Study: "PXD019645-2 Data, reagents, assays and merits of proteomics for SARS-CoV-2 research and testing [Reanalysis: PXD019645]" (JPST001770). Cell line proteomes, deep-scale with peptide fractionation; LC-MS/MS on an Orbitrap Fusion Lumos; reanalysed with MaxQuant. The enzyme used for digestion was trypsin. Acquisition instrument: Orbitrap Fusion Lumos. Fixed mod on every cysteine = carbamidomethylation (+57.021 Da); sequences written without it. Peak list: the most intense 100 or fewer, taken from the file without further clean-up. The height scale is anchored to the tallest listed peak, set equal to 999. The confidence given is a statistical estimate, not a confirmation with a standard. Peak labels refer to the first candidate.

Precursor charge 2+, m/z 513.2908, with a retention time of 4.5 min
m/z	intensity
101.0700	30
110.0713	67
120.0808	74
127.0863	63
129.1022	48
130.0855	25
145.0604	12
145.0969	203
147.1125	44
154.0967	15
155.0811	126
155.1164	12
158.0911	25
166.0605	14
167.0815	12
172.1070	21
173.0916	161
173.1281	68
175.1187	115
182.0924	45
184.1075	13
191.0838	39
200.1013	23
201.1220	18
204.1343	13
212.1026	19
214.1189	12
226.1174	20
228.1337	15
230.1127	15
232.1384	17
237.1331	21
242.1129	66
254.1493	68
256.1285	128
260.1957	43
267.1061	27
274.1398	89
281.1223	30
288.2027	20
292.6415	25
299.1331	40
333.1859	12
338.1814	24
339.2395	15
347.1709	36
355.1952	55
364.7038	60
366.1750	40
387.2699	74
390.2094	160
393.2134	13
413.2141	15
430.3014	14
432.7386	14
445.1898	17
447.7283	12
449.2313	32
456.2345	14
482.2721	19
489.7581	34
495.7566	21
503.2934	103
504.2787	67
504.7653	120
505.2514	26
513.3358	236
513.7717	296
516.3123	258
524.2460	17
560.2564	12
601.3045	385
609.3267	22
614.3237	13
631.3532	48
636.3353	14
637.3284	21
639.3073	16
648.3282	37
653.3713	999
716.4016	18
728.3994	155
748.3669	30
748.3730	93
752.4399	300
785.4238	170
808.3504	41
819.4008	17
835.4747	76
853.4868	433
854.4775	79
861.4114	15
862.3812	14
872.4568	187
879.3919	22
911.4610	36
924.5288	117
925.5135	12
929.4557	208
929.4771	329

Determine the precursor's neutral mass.
1024.567 Da = 2 × (m/z − 1.00728).

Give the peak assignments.
y1 at 175.1187, y2 at 288.2027, y3 at 387.2699, y4 at 516.3123, y5 at 653.3713, y6 at 752.4399, y7 at 853.4868, y8 at 924.5288, b2 at 173.0916, b3 at 274.1398, b6 at 639.3073, y1-NH3 at 158.0911, y7-H2O at 835.4747, b2-H2O at 155.0811, b3-H2O at 256.1285, b4-H2O at 355.1952, a2 at 145.0969, p-H2O²⁺ at 504.2787, int TV-CO at 173.1281, int TV at 201.1220, int VH at 237.1331, int HE at 267.1061, int TVH at 338.1814, int VHE at 366.1750, imm H at 110.0713

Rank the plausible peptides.
TATVHEVIR, probability 0.99

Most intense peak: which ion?
m/z: 653.3713 | Ion: y5 | Description: the last 5 residues (HEVIR), charge 1+

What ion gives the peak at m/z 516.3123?
m/z 516.3123 corresponds to y4, i.e. the last 4 residues (EVIR), charge 1+.

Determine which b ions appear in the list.
b2, b3 and b6.